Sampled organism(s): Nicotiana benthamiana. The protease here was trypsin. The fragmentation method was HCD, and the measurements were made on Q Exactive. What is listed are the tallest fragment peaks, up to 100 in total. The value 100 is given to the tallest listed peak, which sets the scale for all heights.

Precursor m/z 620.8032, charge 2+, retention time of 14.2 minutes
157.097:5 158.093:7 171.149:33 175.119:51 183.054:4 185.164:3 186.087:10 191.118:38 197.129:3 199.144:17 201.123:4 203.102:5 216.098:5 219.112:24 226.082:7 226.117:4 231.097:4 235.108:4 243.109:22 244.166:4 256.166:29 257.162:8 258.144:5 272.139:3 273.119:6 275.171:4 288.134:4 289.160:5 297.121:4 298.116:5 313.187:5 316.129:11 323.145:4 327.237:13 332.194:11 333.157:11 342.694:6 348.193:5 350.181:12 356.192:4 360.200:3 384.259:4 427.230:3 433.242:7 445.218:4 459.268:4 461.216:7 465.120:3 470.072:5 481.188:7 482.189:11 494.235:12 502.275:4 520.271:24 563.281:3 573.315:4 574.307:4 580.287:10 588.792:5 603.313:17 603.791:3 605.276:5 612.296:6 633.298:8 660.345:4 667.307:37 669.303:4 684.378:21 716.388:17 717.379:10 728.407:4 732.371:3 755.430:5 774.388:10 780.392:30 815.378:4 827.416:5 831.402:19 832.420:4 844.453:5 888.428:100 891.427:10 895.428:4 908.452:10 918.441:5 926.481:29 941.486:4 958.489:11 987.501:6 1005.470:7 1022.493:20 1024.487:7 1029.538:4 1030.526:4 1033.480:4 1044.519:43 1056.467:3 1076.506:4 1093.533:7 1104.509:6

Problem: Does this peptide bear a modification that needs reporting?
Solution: Reportable modification: yes; oxidation on M6.

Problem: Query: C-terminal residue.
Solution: The residue is lysine (K).

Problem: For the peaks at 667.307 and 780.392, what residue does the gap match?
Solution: The gap is 113.085, which matches leucine or isoleucine (L/I), residue mass 113.084.

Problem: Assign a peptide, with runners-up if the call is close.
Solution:
  FANQIM[Oxidation]STGQK (99%)

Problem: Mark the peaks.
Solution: 191.118 -> a_2 | 219.112 -> b_2 | 257.162 -> y_2-H2O | 258.144 -> y_2-NH3 | 275.171 -> y_2 | 316.129 -> b_3-NH3 | 332.194 -> y_3 | 333.157 -> b_3 | 356.192 -> internal-NQI | 427.230 -> internal-ANQI | 433.242 -> y_4 | 461.216 -> b_4 | 520.271 -> y_5 | 574.307 -> b_5 | 603.313 -> y_6-CH4SO | 612.296 -> parent-NH3++ | 667.307 -> y_6 | 780.392 -> y_7 | 844.453 -> y_8-CH4SO | 891.427 -> y_8-NH3 | 908.452 -> y_8 | 1005.470 -> y_9-NH3 | 1022.493 -> y_9 | 1029.538 -> y_10-CH4SO | 1076.506 -> y_10-NH3 | 1093.533 -> y_10

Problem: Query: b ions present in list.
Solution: b2, b3, b4 and b5.

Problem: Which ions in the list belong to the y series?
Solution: y2, y3, y4, y5, y6, y7, y8, y9 and y10.